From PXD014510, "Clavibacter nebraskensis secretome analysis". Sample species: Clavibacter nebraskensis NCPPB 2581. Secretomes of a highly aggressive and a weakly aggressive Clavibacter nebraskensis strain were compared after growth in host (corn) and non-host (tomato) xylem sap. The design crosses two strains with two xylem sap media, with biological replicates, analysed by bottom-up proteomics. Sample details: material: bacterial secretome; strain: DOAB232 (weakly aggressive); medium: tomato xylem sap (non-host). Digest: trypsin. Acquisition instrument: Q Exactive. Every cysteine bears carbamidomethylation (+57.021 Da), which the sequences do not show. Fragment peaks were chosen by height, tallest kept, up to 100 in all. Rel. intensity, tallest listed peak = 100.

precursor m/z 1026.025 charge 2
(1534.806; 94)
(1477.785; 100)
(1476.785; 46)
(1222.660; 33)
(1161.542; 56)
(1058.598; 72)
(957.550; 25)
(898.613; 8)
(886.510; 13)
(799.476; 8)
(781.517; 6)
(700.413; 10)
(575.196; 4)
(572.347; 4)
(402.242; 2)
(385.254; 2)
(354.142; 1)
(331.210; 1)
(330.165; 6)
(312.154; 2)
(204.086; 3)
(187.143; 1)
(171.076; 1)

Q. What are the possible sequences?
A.
1. EVTSTGPGTYTASVQGLAGVR [99%]

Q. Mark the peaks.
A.
b3-H2O	312.154
b3	330.165
y3	331.210
y4	402.242
y6	572.347
y7	700.413
y8	799.476
y9	886.510
y10	957.550
y11	1058.598
y15	1476.785

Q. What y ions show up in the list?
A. y3, y4, y6, y7, y8, y9, y10, y11 and y15.

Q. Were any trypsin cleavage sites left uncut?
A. Missed cleavages: none.

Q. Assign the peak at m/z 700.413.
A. Peak m/z 700.413 -> y7: the last 7 residues (QGLAGVR), charge 1+.